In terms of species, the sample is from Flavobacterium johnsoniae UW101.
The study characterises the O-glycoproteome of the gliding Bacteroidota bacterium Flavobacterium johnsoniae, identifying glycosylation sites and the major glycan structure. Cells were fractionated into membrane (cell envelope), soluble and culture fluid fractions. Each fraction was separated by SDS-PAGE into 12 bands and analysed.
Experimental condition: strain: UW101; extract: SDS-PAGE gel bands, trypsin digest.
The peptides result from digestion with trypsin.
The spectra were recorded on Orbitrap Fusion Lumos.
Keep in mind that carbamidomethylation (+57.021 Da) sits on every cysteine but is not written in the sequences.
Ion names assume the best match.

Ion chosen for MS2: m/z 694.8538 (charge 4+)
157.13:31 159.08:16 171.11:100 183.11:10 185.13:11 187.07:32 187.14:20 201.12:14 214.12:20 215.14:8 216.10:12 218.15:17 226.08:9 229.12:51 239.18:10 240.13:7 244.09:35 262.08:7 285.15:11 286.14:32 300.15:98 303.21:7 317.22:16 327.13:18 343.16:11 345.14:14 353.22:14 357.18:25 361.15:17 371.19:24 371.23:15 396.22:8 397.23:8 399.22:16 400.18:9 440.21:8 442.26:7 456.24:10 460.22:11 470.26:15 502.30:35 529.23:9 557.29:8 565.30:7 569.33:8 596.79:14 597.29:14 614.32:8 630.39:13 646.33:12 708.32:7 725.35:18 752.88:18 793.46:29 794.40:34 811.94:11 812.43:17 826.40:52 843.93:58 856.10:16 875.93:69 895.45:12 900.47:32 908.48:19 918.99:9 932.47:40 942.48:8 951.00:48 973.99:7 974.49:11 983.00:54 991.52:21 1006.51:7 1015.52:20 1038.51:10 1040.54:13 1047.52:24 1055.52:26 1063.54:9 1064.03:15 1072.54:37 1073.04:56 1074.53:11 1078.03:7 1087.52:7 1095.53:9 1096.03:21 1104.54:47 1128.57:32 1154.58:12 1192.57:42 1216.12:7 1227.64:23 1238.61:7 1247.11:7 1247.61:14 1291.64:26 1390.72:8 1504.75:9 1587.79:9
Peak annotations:
- 171.11: b2
- 300.15: internal-AID
- 875.93: y15++
- 843.93: y15-CH4SO++
- 1073.04: y19-CH4SO++ isotope
- 983.00: y17++
- 826.40: y14++
- 229.12: internal-ID
- 951.00: y17-CH4SO++
- 1104.54: y19++
- 1192.57: y10
- 932.47: y16++
- 1072.54: y19-CH4SO++
- 244.09: internal-NE
- 502.30: y5
- 794.40: b8-H2O
- 1128.57: y10-CH4SO
- 900.47: y16-CH4SO++
- 187.07: internal-DA
- 286.14: internal-DAV
- 157.13: internal-AI-CO
- 793.46: y7
- 1055.52: y9
- 1291.64: y11
- 371.19: internal-AIDA
- 1047.52: y18++
- 1227.64: y11-CH4SO
- 1096.03: y19-NH3++
- 991.52: y9-CH4SO
- 214.12: internal-VN
- 1015.52: y18-CH4SO++
- 187.14: internal-TI-CO
- 908.48: y8
- 327.13: internal-NET-H2O
- 752.88: y13++
- 218.15: y2
- 361.15: internal-VM(+15.99)N
- 317.22: y3
- 159.08: internal-DA-CO
- 399.22: b4
- 371.23: a4
- 470.26: b5
- 201.12: y2-NH3
- 1247.61: y22++ isotope
- 596.79: y10++
- 345.14: internal-NET
- 630.39: y6
- 895.45: b9-H2O
- 646.33: y11++
- 216.10: internal-NE-CO
- 974.49: y17-NH3++
- 460.22: internal-VM(+15.99)NV
- 185.13: internal-AI
- 285.15: internal-AVN
- 343.16: internal-VNE
- 1587.79: y14-CH4SO
- 226.08: internal-NE-H2O
- 1504.75: y13
- 400.18: internal-DAVN
- 1095.53: y19-H2O++
- 614.32: y11-CH4SO++
- 397.23: y7++
- 569.33: b6
- 215.14: internal-TI
- 1390.72: y12
- 442.26: a5
- 973.99: y17-H2O++
- 1247.11: y22++
- 262.08: internal-M(+15.99)N
What it could be:
  VAIDAVNETIVM(+15.99)NVVHM(+15.99)DYKGQVAK (0.99)
Chemical formula: C120H198N32O39S2; Monoisotopic mass: 2775.3935 Da; Precursor error: -2.7 ppm; Intensity explained: 84%; Protein: Trigger factor, N-terminal domain protein (Fjoh_1701, A5FJ86); Position in protein: 6-30; Protein's organism: Flavobacterium johnsoniae; Observed mass: 2775.386 Da; Order not shown by the fragments: V1-A2, G21-Q22, A24-K25